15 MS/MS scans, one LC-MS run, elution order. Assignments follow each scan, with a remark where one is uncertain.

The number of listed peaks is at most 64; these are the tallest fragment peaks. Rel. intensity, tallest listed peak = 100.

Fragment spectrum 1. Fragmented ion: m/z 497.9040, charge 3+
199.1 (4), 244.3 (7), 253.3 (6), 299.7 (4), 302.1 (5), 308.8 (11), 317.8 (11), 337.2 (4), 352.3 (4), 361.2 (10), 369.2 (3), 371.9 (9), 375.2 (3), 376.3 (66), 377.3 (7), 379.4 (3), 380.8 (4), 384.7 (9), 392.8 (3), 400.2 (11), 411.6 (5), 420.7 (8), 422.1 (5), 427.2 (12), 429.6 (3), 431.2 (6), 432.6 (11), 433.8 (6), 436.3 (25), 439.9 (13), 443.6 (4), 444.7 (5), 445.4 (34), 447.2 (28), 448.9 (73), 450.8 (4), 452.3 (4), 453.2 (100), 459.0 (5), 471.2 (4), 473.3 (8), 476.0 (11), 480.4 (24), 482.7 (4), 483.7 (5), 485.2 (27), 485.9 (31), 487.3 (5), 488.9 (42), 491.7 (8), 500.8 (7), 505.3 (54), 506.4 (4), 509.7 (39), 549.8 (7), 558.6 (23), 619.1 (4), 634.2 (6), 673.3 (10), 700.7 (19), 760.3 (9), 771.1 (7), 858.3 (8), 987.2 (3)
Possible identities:
  [+229.1629]-ASES[+79.9663]SSEEK[+229.1629], 0.45
  [+229.1629]-AS[+79.9663]ESSSEEK[+229.1629], 0.30
  [+229.1629]-ASESS[+79.9663]SEEK[+229.1629], 0.20
Positional isomers that this scan does not fully resolve.
Observed mass: 1490.690 Da
Assigned peaks, assuming the first: 317.8 -> y3^2, 337.2 -> b5-H3PO4^2, 361.2 -> y4^2, 376.3 -> y1, 380.8 -> b6-H3PO4^2, 445.4 -> b7-H3PO4^2, 485.2 -> b7-H2O^2, 487.3 -> y2-H2O, 505.3 -> y2, 506.4 -> y2+i, 509.7 -> b8-H3PO4^2, 558.6 -> b8^2, 634.2 -> y3, 673.3 -> b5-H3PO4, 760.3 -> b6-H3PO4, 858.3 -> b6

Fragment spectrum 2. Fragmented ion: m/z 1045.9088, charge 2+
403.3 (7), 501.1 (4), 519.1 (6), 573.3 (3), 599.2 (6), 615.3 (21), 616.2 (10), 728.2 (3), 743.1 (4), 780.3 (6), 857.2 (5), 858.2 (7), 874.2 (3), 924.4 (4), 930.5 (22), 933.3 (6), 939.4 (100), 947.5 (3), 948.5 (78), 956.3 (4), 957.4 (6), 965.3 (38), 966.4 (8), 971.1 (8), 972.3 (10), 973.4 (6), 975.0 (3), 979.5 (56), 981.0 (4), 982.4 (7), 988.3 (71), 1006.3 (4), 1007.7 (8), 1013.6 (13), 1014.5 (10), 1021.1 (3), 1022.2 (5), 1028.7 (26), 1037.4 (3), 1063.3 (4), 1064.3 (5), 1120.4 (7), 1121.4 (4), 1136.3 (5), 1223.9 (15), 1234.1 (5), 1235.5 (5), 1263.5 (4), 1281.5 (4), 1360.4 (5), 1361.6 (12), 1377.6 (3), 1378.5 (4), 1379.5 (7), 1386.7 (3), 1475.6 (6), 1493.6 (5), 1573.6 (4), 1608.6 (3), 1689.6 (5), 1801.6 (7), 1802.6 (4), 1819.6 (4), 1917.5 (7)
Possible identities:
  [+229.1629]-SS[+79.9663]DEENGPPSS[+79.9663]PDLDR, 0.45
  [+229.1629]-S[+79.9663]SDEENGPPSS[+79.9663]PDLDR, 0.40
  [+229.1629]-SS[+79.9663]DEENGPPS[+79.9663]SPDLDR, 0.05
  [+229.1629]-S[+79.9663]SDEENGPPS[+79.9663]SPDLDR, 0.05
Positional isomers that this scan does not fully resolve.
Observed mass: 2089.803 Da
Assigned peaks, assuming the first: 403.3 -> y3, 599.2 -> b3, 615.3 -> y5, 616.2 -> y5+i, 728.2 -> b4, 857.2 -> b5, 930.5 -> b7-H3PO4, 965.3 -> y9-H3PO4, 966.4 -> y8, 1120.4 -> y10, 1121.4 -> y10+i, 1281.5 -> a10, 1378.5 -> b11-H3PO4, 1573.6 -> b12, 1801.6 -> b14, 1802.6 -> b14+i

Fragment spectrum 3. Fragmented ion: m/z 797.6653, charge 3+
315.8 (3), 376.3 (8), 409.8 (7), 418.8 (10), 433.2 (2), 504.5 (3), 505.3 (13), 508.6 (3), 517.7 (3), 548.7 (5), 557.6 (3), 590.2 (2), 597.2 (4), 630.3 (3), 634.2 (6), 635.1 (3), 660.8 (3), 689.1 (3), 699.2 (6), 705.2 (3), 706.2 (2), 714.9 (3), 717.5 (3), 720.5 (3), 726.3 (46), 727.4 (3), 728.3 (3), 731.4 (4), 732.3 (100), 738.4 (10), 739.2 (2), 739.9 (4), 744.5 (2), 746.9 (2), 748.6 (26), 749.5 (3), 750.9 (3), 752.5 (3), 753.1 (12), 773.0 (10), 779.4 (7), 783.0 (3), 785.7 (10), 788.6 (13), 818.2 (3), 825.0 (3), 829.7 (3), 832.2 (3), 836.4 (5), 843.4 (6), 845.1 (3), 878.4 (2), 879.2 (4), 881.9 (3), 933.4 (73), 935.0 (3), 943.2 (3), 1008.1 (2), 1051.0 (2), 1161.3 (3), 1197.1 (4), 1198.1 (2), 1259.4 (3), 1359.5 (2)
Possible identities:
  [+229.1629]-ERDHS[+79.9663]PTPS[+79.9663]VFNSDEER, 0.50
  [+229.1629]-ERDHS[+79.9663]PT[+79.9663]PSVFNSDEER, 0.45
Positional isomers that this scan does not fully resolve.
Observed mass: 2389.974 Da
Assigned peaks, assuming the first: 418.8 -> b5-H3PO4^2, 433.2 -> y3, 517.7 -> b7-H3PO4^2, 731.4 -> y6-H2O, 732.3 -> y6-NH3, 748.6 -> b10^2, 773.0 -> b11-H3PO4^2, 836.4 -> b5-H3PO4, 878.4 -> y7-H2O, 933.4 -> b6-H3PO4, 1259.4 -> y10

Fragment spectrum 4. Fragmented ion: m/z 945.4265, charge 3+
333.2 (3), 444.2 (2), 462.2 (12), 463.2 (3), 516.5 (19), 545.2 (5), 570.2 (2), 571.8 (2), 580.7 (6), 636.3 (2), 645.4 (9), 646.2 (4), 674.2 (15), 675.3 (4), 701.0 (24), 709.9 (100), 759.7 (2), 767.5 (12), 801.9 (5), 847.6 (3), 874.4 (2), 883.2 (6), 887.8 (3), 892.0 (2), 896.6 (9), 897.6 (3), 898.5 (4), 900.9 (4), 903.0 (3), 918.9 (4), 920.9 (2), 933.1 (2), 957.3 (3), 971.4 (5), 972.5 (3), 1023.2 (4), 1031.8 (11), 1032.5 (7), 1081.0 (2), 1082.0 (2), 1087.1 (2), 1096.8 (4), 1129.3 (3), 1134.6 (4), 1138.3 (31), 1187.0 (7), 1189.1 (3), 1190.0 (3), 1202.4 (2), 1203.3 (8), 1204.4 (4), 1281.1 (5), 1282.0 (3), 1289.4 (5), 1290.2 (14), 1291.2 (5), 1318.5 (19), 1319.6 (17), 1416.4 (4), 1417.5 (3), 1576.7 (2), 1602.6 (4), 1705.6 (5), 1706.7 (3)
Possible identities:
  [+229.1629]-EGEEPTVYS[+79.9663]DEEEPK[+229.1629]DESAR, 0.99
Chemical formula: C110[13C]8H183N26[15N]2O50P
Observed mass: 2833.258 Da
Order not fixed by the main ion series: E1-E3, P5-V7, P14-D16, S18-R20
Assigned peaks: 333.2 -> y3, 444.2 -> y4-H2O, 462.2 -> y4, 463.2 -> y4+i, 516.5 -> y7^2, 545.2 -> b3, 580.7 -> y8^2, 645.4 -> y9^2, 674.2 -> b4, 675.3 -> b4+i, 701.0 -> y10-H2O^2, 709.9 -> y10^2, 767.5 -> y11^2, 801.9 -> y12-H3PO4^2, 933.1 -> y14-H3PO4^2, 971.4 -> b7, 972.5 -> b7+i, 1031.8 -> y16-H3PO4^2 or y7, 1134.6 -> b8, 1138.3 -> b16-H3PO4^2, 1187.0 -> b16^2, 1202.4 -> b17-H3PO4^2, 1318.5 -> b10-H3PO4, 1319.6 -> b10-H3PO4+i, 1416.4 -> b10, 1417.5 -> b10+i, 1576.7 -> b12-H3PO4, 1602.6 -> y12-H3PO4, 1705.6 -> b13-H3PO4, 1706.7 -> b13-H3PO4+i

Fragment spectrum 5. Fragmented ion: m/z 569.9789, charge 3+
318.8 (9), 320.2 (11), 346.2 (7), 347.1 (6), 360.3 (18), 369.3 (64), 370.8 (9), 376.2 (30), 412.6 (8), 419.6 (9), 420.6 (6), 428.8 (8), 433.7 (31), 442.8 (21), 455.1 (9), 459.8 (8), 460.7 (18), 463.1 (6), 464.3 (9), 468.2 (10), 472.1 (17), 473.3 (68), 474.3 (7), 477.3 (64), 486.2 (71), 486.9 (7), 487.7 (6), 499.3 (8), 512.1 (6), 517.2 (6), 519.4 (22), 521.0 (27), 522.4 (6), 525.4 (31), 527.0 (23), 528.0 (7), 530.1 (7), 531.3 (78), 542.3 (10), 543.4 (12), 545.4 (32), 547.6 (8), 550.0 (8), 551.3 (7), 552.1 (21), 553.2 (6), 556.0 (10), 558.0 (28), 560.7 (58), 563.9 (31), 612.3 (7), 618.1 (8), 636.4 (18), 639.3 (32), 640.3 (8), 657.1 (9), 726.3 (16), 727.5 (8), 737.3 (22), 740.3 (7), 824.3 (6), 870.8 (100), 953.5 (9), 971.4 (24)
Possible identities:
  [+229.1629]-GVLHTFS[+79.9663]PSPK[+229.1629], 0.85
  [+229.1629]-GVLHTFSPS[+79.9663]PK[+229.1629], 0.10
Positional isomers that this scan does not fully resolve.
Chemical formula: C70[13C]8H125N16[15N]2O22P
Observed mass: 1706.915 Da
Order not fixed by the main ion series: G1-L3, S7-S9
Assigned peaks, assuming the first: 318.8 -> b4^2, 360.3 -> b5-H2O^2, 369.3 -> b5^2, 376.2 -> y1, 412.6 -> y5^2, 433.7 -> b6-H2O^2, 442.8 -> b6^2, 473.3 -> y2, 474.3 -> y2+i, 477.3 -> b7-H3PO4^2, 486.2 -> y6^2, 499.3 -> b3, 542.3 -> y3-H2O, 563.9 -> precursor-H2O^3, 618.1 -> b10-H3PO4^2 or b9^2, 636.4 -> b4, 639.3 -> y4-H2O, 640.3 -> y4-H2O+i, 824.3 -> y5, 953.5 -> b7-H3PO4 or y6-H2O, 971.4 -> y6

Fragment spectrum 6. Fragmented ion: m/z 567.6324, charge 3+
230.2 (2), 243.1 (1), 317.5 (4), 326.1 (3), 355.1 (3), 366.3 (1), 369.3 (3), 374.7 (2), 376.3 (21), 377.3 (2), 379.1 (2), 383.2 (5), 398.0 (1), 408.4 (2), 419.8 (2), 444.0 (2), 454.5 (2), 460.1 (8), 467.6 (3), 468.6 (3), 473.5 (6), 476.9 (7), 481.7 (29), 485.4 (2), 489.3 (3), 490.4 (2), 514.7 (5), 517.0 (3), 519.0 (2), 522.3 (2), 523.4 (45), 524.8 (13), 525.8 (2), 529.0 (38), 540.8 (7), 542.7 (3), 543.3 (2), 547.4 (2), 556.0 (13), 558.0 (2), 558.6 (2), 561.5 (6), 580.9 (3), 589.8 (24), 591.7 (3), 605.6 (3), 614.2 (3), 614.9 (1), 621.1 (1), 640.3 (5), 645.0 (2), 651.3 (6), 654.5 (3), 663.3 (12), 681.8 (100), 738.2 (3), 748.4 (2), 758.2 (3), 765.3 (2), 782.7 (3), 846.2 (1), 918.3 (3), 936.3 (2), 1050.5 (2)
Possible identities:
  [+229.1629]-VMPT[+79.9663]PTNQFK[+229.1629], 0.95
Chemical formula: C68[13C]8H124N15[15N]2O22PS
Observed mass: 1699.875 Da
Order not fixed by the main ion series: V1-T4, P5-T6
Assigned peaks: 369.3 -> b5-H3PO4^2, 376.3 -> y1, 377.3 -> y1+i, 383.2 -> y4^2, 476.9 -> b7-H3PO4^2, 523.4 -> y2, 529.0 -> a3, 540.8 -> b8-H3PO4^2, 589.8 -> b8^2, 640.3 -> b4-H3PO4, 651.3 -> y3, 663.3 -> b9^2, 738.2 -> b4, 918.3 -> b6-H2O, 936.3 -> b6, 1050.5 -> b7

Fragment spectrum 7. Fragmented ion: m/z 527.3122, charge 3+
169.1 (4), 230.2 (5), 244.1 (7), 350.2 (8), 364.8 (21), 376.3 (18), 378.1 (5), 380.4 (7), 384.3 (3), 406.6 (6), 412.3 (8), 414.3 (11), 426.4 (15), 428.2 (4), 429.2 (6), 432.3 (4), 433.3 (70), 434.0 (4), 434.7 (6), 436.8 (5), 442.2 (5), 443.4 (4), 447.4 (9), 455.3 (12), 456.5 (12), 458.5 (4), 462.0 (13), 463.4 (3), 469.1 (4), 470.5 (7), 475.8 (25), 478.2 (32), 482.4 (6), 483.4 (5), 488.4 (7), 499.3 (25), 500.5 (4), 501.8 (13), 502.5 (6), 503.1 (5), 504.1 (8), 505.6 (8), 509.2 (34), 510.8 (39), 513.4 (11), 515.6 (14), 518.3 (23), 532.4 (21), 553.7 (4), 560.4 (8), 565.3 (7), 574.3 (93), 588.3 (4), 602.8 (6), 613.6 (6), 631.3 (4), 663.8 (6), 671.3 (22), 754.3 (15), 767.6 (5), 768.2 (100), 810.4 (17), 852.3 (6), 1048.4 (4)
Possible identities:
  [+229.1629]-LNTIT[+79.9663]PVVGK[+229.1629], 0.98
Chemical formula: C63[13C]8H125N14[15N]2O21P
Observed mass: 1578.915 Da
Order not fixed by the main ion series: L1-I4, P6-V7
Assigned peaks: 364.8 -> y5^2, 376.3 -> y1, 406.6 -> y6-H3PO4^2, 426.4 -> b6-H3PO4^2, 433.3 -> y2, 455.3 -> y6^2, 513.4 -> y8-H3PO4^2, 532.4 -> y3, 574.3 -> b8^2, 602.8 -> b9^2, 671.3 -> b4, 852.3 -> b5, 1048.4 -> b7

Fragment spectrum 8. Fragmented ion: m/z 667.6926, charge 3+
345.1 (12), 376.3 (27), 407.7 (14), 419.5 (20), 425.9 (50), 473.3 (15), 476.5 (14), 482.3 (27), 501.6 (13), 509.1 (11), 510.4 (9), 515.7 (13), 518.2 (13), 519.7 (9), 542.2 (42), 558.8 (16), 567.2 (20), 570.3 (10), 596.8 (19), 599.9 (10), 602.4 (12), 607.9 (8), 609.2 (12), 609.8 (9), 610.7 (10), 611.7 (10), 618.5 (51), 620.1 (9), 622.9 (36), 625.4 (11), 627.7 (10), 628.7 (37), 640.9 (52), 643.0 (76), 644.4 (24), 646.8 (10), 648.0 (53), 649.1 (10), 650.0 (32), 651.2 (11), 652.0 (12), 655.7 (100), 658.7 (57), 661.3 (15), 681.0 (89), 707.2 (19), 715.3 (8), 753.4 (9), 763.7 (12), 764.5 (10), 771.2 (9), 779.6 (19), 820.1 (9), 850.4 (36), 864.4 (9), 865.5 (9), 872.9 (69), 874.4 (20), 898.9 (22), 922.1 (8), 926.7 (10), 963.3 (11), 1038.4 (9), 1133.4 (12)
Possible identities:
  [+229.1629]-IVSGS[+79.9663]PISTPSPSPLPR, 0.65
  [+229.1629]-IVS[+79.9663]GSPISTPSPSPLPR, 0.15
  none of these, 0.20
Positional isomers that this scan does not fully resolve.
Observed mass: 2000.056 Da
Assigned peaks, assuming the first: 425.9 -> y8^2, 482.3 -> y4, 519.7 -> y10^2, 753.4 -> y7 or b5, 850.4 -> b6 or y8, 963.3 -> b7, 1038.4 -> y10

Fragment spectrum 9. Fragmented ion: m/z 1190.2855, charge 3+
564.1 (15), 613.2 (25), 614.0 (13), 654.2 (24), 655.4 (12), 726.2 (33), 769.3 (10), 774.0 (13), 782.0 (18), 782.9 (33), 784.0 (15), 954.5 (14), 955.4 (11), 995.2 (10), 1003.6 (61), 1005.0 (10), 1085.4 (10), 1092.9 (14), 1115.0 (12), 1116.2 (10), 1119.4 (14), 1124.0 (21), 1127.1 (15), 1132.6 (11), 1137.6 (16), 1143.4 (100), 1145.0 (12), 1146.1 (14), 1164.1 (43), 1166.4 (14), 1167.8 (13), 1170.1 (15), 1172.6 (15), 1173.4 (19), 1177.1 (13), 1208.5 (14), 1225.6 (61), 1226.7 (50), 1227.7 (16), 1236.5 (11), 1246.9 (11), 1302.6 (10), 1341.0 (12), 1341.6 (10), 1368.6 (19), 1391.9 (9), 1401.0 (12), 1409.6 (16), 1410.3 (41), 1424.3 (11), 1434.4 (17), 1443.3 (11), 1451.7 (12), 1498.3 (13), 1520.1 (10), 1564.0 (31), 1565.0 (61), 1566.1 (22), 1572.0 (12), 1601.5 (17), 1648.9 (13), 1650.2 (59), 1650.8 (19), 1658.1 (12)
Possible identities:
  [+229.1629]-K[+229.1629]WPQGAVPQLPPSAPATSEMTTT[+79.9663]PERPR, 0.50
  [+229.1629]-K[+229.1629]WPQGAVPQLPPSAPATS[+79.9663]EMTTTPERPR, 0.15
  [+229.1629]-K[+229.1629]WPQGAVPQLPPSAPATSEMT[+79.9663]TTPERPR, 0.05
  [+229.1629]-K[+229.1629]WPQGAVPQLPPSAPATSEMTT[+79.9663]TPERPR, 0.05
  none of these, 0.25
Positional isomers that this scan does not fully resolve.
Observed mass: 3567.835 Da
Assigned peaks, assuming the first: 564.1 -> b6^2, 654.2 -> y5, 655.4 -> y5+i, 726.2 -> b9^2, 782.9 -> b10^2, 1003.6 -> y18^2, 1092.9 -> b17^2, 1124.0 -> y20^2, 1172.6 -> y21^2, 1208.5 -> y23-H3PO4^2 or b7-NH3, 1225.6 -> b7, 1226.7 -> b7+i, 1564.0 -> b10, 1648.9 -> b27-H3PO4^2

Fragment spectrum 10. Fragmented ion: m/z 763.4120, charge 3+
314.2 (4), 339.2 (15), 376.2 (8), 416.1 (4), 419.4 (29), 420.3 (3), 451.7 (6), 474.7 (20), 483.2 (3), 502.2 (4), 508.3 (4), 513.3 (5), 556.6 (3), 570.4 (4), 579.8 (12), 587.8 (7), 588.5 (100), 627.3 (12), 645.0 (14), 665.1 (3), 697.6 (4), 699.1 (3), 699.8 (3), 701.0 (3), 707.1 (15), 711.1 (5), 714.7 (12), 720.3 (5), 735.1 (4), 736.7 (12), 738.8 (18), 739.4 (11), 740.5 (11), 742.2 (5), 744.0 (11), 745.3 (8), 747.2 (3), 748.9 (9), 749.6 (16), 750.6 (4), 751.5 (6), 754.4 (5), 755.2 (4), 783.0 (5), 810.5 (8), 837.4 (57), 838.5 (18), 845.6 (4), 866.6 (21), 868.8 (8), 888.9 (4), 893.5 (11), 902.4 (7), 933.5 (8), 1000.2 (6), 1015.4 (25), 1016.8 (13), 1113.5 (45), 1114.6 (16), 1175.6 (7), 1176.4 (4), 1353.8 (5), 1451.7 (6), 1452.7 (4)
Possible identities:
  [+229.1629]-QGSYS[+79.9663]PALPLQPLGGHK[+229.1629], 0.95
Chemical formula: C95[13C]8H165N24[15N]2O30P
Observed mass: 2287.214 Da
Order not fixed by the main ion series: Q1-S3, Y4-A7, P9-L10
Assigned peaks: 314.2 -> y4^2, 376.2 -> y1, 419.4 -> y6^2, 483.2 -> y7^2, 502.2 -> b3, 508.3 -> b8-H3PO4^2, 513.3 -> y2, 570.4 -> y3, 579.8 -> y9-NH3^2 or y9-H2O^2, 588.5 -> y9^2, 627.3 -> y4, 645.0 -> y10^2, 740.5 -> y5, 837.4 -> y6, 838.5 -> y6+i, 902.4 -> b7-H3PO4, 1113.5 -> b8, 1114.6 -> b8+i, 1175.6 -> y9, 1176.4 -> y9+i, 1353.8 -> b11-H3PO4, 1451.7 -> b11, 1452.7 -> b11+i

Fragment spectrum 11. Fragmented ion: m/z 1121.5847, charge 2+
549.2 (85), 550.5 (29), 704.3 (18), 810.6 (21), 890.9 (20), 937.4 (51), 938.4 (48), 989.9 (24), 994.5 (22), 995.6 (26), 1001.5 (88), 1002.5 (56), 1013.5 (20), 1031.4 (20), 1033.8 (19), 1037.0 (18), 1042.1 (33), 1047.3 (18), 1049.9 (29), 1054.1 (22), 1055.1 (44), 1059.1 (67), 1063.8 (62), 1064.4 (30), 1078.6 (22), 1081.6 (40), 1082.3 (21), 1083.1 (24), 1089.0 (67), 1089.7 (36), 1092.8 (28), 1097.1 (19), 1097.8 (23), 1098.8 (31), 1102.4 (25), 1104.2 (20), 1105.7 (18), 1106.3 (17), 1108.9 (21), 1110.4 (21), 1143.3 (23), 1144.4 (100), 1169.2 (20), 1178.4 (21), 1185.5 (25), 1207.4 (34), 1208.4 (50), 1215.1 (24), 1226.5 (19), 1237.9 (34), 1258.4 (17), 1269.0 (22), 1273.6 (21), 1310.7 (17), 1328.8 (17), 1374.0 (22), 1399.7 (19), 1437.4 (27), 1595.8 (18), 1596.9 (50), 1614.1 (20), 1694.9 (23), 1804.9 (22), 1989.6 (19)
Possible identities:
  [+229.1629]-FGDFLQHS[+79.9663]PSILQSK[+229.1629], 0.85
  none of these, 0.15
Chemical formula: C94[13C]8H159N22[15N]2O30P
Observed mass: 2241.155 Da
Order not fixed by the main ion series: F1-D3, F4-Q6, H7-S8, P9-I11, L12-K15
Assigned peaks: 549.2 -> b3, 704.3 -> y4, 937.4 -> b6, 1001.5 -> y7, 1002.5 -> y7+i, 1143.3 -> b8-H3PO4, 1595.8 -> y12-H3PO4

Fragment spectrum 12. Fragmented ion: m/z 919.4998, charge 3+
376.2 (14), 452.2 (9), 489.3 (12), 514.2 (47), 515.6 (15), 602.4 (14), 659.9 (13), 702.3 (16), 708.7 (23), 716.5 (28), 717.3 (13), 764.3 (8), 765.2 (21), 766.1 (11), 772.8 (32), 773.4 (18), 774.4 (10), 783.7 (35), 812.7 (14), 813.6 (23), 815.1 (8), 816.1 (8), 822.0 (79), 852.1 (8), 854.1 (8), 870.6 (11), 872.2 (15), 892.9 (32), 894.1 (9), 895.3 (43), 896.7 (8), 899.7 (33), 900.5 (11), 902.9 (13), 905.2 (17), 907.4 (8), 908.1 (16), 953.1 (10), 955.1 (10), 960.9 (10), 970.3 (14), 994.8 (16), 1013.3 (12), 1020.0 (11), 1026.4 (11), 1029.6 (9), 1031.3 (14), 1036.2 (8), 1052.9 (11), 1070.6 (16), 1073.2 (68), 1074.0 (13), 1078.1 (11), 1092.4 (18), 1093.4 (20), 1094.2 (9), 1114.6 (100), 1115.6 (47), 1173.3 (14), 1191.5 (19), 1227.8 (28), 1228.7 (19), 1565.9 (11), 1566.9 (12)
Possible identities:
  [+229.1629]-SQS[+79.9663]PLMTHPQILPATQDILK[+229.1629], 0.90
  [+229.1629]-S[+79.9663]QSPLMTHPQILPATQDILK[+229.1629], 0.05
Positional isomers that this scan does not fully resolve.
Chemical formula: C114[13C]8H205N28[15N]2O37PS
Observed mass: 2755.478 Da
Order not fixed by the main ion series: S1-S3, P4-M6, P9-Q10, A14-D17
Assigned peaks, assuming the first: 376.2 -> y1, 489.3 -> y2, 514.2 -> b3-H3PO4, 602.4 -> y3, 659.9 -> b10-H3PO4^2, 708.7 -> b10^2, 716.5 -> b11-H3PO4^2, 765.2 -> b11^2, 772.8 -> b12-H3PO4^2, 783.7 -> y12^2, 822.0 -> b12^2, 852.1 -> y13^2, 870.6 -> b13^2, 896.7 -> b14-H2O^2, 902.9 -> y14^2, 907.4 -> b15-H3PO4^2, 1073.2 -> y17^2, 1078.1 -> b17^2, 1093.4 -> b8-H3PO4, 1094.2 -> b8-H3PO4+i, 1114.6 -> y8, 1115.6 -> y8+i, 1191.5 -> b8, 1227.8 -> y9, 1228.7 -> y9+i, 1565.9 -> y12, 1566.9 -> y12+i

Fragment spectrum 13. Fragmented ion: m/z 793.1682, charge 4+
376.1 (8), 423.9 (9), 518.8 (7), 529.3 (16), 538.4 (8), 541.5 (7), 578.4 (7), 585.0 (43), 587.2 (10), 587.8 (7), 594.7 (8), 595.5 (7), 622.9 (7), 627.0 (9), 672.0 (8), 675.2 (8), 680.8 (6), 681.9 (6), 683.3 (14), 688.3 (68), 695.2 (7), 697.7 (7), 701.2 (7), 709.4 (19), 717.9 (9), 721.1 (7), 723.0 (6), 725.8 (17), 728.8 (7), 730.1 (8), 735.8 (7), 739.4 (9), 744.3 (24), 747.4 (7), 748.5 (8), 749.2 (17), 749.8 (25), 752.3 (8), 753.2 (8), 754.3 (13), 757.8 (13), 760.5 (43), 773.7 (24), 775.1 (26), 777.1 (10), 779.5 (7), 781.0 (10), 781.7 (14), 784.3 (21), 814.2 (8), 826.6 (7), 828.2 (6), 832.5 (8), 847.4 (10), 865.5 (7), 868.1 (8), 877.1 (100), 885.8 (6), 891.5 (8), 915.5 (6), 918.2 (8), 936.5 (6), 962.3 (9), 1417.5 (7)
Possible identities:
  [+229.1629]-GYLTDLNS[+79.9663]MIPTHGGDINDIK[+229.1629]K[+229.1629], 0.50
  [+229.1629]-GY[+79.9663]LTDLNSMIPTHGGDINDIK[+229.1629]K[+229.1629], 0.40
  [+229.1629]-GYLT[+79.9663]DLNSMIPTHGGDINDIK[+229.1629]K[+229.1629], 0.10
Positional isomers that this scan does not fully resolve.
Observed mass: 3168.644 Da
Assigned peaks, assuming the first: 376.1 -> y1, 423.9 -> y3^2, 538.4 -> y5^2 or b8-H3PO4^2, 585.0 -> y12^3, 622.9 -> y13^3, 757.8 -> b11^2, 760.5 -> y16^3, 779.5 -> b5, 877.1 -> b13^2 or y12^2, 1417.5 -> b10

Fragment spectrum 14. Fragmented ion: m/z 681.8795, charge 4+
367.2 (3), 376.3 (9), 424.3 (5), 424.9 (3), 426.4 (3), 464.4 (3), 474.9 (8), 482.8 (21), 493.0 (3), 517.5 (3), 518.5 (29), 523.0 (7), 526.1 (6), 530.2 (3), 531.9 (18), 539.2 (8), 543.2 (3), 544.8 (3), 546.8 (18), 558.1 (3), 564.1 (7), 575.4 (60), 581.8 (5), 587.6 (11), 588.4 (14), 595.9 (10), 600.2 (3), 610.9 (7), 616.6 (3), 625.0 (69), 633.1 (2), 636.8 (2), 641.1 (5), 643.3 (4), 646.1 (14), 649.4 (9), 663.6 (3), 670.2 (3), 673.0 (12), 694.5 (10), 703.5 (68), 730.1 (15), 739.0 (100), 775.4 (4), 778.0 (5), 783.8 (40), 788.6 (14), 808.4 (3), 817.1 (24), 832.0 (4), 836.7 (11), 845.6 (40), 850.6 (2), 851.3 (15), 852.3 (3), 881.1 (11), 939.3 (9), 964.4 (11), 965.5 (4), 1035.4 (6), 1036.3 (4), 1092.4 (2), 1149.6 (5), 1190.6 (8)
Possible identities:
  [+229.1629]-MS[+79.9663]LPLLAGGVADDINTNK[+229.1629]K[+229.1629], 0.99
Chemical formula: C108[13C]12H206N26[15N]3O37PS
Observed mass: 2723.489 Da
Order not fixed by the main ion series: M1-L3, P4-L5, N17-K18
Assigned peaks: 376.3 -> y1, 474.9 -> y4^2, 482.8 -> b6^2, 518.5 -> b7^2, 531.9 -> y5^2, 543.2 -> b3-H3PO4, 546.8 -> b8^2, 575.4 -> b9^2, 587.6 -> y13^3, 588.4 -> y6^2, 625.0 -> b10^2, 641.1 -> b3, 646.1 -> y7^2, 703.5 -> y8^2, 730.1 -> y9-H2O^2, 739.0 -> y9^2, 775.4 -> b13^2, 788.6 -> y10^2, 817.1 -> y11^2, 832.0 -> b14^2, 845.6 -> y12^2, 851.3 -> b5, 852.3 -> b5+i, 881.1 -> y13^2, 939.3 -> b16^2, 964.4 -> b6, 965.5 -> b6+i, 1035.4 -> b7, 1036.3 -> b7+i, 1092.4 -> b8, 1149.6 -> b9

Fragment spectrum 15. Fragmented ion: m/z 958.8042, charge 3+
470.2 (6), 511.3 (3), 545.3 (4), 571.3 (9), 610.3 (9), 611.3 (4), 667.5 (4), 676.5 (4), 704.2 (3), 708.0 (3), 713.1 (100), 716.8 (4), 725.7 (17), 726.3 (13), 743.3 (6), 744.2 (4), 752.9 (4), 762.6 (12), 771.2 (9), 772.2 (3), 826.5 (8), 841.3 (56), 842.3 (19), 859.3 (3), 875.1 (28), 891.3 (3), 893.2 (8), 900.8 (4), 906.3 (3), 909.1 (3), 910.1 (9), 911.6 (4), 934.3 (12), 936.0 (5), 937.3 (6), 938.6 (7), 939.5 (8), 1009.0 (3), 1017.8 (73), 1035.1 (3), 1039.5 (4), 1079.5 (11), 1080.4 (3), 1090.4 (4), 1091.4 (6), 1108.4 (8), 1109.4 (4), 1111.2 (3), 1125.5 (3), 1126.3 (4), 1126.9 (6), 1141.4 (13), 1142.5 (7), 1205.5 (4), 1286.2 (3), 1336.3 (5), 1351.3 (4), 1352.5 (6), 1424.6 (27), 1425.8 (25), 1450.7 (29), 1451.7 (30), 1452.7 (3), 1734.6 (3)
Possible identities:
  [+229.1629]-SMS[+79.9663]LIPTSPQVPGEWPSPEELGAR, 0.65
  [+229.1629]-S[+79.9663]MSLIPTSPQVPGEWPSPEELGAR, 0.25
Positional isomers that this scan does not fully resolve.
Observed mass: 2873.391 Da
Assigned peaks, assuming the first: 545.3 -> y5, 571.3 -> y10^2, 713.1 -> y13^2, 726.3 -> b11^2, 743.3 -> b5-H3PO4, 762.6 -> y14^2, 771.2 -> y7, 772.2 -> y7+i, 826.5 -> y15^2, 841.3 -> b5, 842.3 -> b5+i, 875.1 -> y16^2, 937.3 -> y9-H2O, 1017.8 -> y19^2, 1039.5 -> b7, 1108.4 -> b8-H2O, 1109.4 -> b8-H2O+i, 1125.5 -> b9-H3PO4, 1141.4 -> y10, 1142.5 -> y10+i, 1424.6 -> y13, 1425.8 -> y13+i, 1450.7 -> b11, 1451.7 -> b11+i

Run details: The biological source of the sample is Homo sapiens. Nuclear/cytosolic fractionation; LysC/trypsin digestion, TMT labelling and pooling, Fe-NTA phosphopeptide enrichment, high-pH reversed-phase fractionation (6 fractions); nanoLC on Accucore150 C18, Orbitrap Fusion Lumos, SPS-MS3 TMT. Sample details: strain: HEK293T; material: cells; extract: phosphopeptide enrichment (Fe-NTA); fraction: 1. The proteins were cleaved with trypsin. Instrument and fragmentation method: Orbitrap Fusion Lumos, CID. Fragment masses are of low resolution, good to about 0.5 m/z.